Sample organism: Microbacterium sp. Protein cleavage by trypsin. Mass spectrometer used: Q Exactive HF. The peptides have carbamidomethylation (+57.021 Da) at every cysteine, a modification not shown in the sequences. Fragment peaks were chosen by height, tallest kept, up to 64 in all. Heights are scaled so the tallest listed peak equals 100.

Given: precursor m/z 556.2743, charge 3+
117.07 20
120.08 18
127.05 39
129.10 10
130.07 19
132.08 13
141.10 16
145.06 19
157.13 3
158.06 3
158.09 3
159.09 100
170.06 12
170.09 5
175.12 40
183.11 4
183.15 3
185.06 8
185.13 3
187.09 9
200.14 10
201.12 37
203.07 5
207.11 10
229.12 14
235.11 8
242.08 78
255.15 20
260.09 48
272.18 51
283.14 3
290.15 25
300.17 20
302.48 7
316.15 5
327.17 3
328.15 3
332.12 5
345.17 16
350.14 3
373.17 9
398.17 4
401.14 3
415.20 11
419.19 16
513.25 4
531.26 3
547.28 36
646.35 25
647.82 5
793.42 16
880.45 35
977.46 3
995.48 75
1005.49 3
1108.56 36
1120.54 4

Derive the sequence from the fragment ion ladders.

Converting the precursor at m/z 556.2743 (3+) to neutral mass gives 1665.801 Da.

y series (read from the C-terminus; start 19.018, water plus a proton):
y1 175.12: +156.10 = R
y2 290.15: +115.03 = D
y3 419.19: +129.04 = E
y4 547.28: +128.09 = K
y5 646.35: +99.07 = V
y6 793.42: +147.07 = F
y7 880.45: +87.03 = S
y8 995.48: +115.03 = D
y9 1108.56: +113.08 = L/I
Last y ion to MH+: 558.25 = an open gap

b ladder, read from the N-terminal end, beginning with a proton (1.007):
b2 145.06: +144.05 = tentatively G + S, order unknown
b3 260.09: +115.03 = D
b4 373.17: +113.08 = L/I
b ion 1120.54: +747.37 = an open gap

b 373.17 plus y 1108.56 differs from the neutral mass plus two protons by 186.09 = W

Combined: <144.05>DLWLDSFVKEDR. These steps give only the mass of each gap. Leu and Ile weigh the same, so both are written L.

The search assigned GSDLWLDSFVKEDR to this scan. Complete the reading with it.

- GS: calculated 144.053, observed 144.05
Whole peptide: calculated 1665.800 Da, measured 1665.801.

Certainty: confident, 99%
Identified fragments:
117.07,a2
120.08,F immonium
127.05,b2-H2O
145.06,b2
158.09,y1-NH3
159.09,W immonium
175.12,y1
185.06,int SD-H2O
201.12,int DL-CO
203.07,int SD
207.11,int SF-CO
229.12,int DL
235.11,int SF
242.08,b3-H2O
260.09,b3
272.18,int LW-CO
290.15,y2
300.17,int LW
316.15,int SDL
332.12,int DSF-H2O
345.17,a4
350.14,int DSF
373.17,b4
415.20,int DLW
419.19,y3
547.28,y4
646.35,y5
647.82,y10 2+
793.42,y6
880.45,y7
977.46,y8-H2O
995.48,y8
1108.56,y9
1120.54,b10